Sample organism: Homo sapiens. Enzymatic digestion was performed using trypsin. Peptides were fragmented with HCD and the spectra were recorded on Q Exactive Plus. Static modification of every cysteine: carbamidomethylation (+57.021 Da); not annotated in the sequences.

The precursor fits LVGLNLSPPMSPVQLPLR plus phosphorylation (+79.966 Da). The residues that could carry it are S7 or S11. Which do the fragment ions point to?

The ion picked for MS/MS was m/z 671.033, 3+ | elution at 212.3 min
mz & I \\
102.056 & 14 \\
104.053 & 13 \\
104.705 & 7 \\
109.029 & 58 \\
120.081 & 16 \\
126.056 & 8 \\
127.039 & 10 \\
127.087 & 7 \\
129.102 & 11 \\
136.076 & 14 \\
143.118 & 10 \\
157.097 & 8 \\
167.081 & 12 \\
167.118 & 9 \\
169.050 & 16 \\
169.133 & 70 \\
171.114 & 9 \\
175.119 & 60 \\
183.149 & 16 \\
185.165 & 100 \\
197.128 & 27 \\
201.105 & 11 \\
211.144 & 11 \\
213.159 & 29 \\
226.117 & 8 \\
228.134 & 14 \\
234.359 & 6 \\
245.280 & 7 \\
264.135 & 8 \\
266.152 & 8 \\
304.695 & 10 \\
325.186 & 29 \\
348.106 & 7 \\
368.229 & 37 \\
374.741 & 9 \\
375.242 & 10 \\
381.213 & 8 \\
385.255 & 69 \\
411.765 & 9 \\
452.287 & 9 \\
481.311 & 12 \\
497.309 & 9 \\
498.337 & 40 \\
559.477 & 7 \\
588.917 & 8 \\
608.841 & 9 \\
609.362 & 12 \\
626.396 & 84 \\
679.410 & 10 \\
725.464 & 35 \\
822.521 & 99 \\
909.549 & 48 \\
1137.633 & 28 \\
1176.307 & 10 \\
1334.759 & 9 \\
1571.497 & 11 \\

With the modification at S7, the peptide reads LVGLNLS(+79.97)PPMSPVQLPLR. The signal assigned to y8+ at 909.549 and y10+ at 1137.633 is compatible with S7 and not with S11.

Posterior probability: 0.99
Peak annotations: 175.119 -> y1+, 385.255 -> y3+, 498.337 -> y4+, 626.396 -> y5+, 725.464 -> y6+, 822.521 -> y7+, 411.765 -> y7++, 909.549 -> y8+, 1137.633 -> y10+, 213.159 -> b2+, 497.309 -> b5+, 368.229 -> y3-NH3+, 481.311 -> y4-NH3+, 609.362 -> y5-NH3+, 608.841 -> y11-H2O++, 679.410 -> b7-H3PO4+, 185.165 -> a2+, 129.102 -> internal-VG-CO, 143.118 -> internal-GL-CO, 157.097 -> internal-VG, 169.133 -> internal-PV-CO, 171.114 -> internal-GL, 183.149 -> internal-LP-CO, 197.128 -> internal-PV, 211.144 -> internal-LP, 228.134 -> internal-LN, 325.186 -> internal-PVQ, 452.287 -> internal-QLPL, 104.053 -> imm(M)